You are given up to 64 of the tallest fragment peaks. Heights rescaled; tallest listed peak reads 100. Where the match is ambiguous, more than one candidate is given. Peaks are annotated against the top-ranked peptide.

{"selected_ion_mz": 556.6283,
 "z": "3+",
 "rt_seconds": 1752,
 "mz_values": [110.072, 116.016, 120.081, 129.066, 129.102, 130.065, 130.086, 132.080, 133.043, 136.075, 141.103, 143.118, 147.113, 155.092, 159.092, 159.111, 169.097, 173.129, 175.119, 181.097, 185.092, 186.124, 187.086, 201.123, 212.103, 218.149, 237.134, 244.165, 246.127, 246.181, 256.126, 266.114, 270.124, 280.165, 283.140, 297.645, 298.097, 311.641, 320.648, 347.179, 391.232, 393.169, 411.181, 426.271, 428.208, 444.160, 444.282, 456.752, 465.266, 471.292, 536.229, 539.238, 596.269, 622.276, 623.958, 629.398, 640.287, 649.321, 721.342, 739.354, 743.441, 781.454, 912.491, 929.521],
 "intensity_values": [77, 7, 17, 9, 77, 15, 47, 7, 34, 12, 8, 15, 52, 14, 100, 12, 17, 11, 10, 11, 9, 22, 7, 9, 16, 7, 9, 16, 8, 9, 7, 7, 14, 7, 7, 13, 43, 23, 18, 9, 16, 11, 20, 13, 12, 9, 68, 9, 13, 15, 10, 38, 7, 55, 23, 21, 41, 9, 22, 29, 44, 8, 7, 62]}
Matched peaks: y1 +K at 147.113; y2 +V at 246.181; y4 +PT at 444.282; y5 +K[Carbamidomethyl] at 629.398; y6 +N at 743.441; y7 +W at 929.521; y7 2+ at 465.266; b2 +HC[Carbamidomethyl] at 298.097; b3 +L at 411.181; b4 +Q at 539.238; b4 2+ at 270.124; b5 +T at 640.287; b5 2+ at 320.648; b6 +V at 739.354; y1-H2O at 129.102; y1-NH3 at 130.086; y4-H2O at 426.271; y7-NH3 at 912.491; y7-NH3 2+ at 456.752; b3-H2O at 393.169; b5-H2O at 622.276; b5-H2O 2+ at 311.641; b6-H2O at 721.342; int(TV-CO) at 173.129; int(TV) at 201.123; imm. H at 110.072; imm. C(cam) at 133.043; imm. W at 159.092
Rank 1: HC[Carbamidomethyl]LQTVWNK[Carbamidomethyl]PTVK (confidence 90%)
Mods: carbamidomethylation on C2 and carbamidomethylation on K9
Molecular formula: C74H118N22O20S
Precursor error: +1.0 ppm
Matched intensity: 70%
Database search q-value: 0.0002
Species: Homo sapiens
Residues the ladder does not order: H1-C2, P10-T11

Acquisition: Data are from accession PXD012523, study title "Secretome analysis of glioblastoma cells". Derived from Homo sapiens. Protease used: trypsin. The peptide ions were fragmented by HCD; the mass spectrometer was Q Exactive.